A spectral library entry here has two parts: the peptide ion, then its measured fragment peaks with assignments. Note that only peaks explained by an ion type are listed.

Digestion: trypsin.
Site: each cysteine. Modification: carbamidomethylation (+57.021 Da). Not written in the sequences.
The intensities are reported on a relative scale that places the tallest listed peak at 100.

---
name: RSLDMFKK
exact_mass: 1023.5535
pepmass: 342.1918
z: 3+
mz: [74.060,84.081,86.096,88.039,101.107,104.053,112.087,120.081,129.102,130.086,147.113,216.146,226.129,227.114,244.140,257.199,275.209,276.170,329.229,357.224,422.276,455.224,472.250,553.316,603.290]
i: [6,83,56,54,4,71,3,46,100,14,18,11,3,2,30,2,17,19,15,30,20,2,69,8,3]
ion: ["y1²⁺","imm K-NH3","imm L/I","imm D","imm K","imm M","imm R-NH3","imm F","y1-H2O","y1-NH3","y1","a2","b2-H2O","b2-NH3","b2","y2-H2O","y2","internal FK","a3","b3","y3","b4-NH3","b4","y4","b5"]
Reliability: very strong

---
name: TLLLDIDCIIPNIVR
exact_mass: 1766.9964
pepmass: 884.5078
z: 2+
mz: [175.119,187.143,215.139,328.222,342.201,556.334,581.333,598.367,711.448,824.535,984.560,1099.590,1212.672,1327.708,1440.791]
i: [2,21,49,27,6,9,4,100,26,6,25,70,23,65,20]
ion: ["y1","a2","b2","b3","internal LLD","b5","y5-NH3","y5","y6","y7","y8","y9","y10","y11","y12"]
Reliability: very strong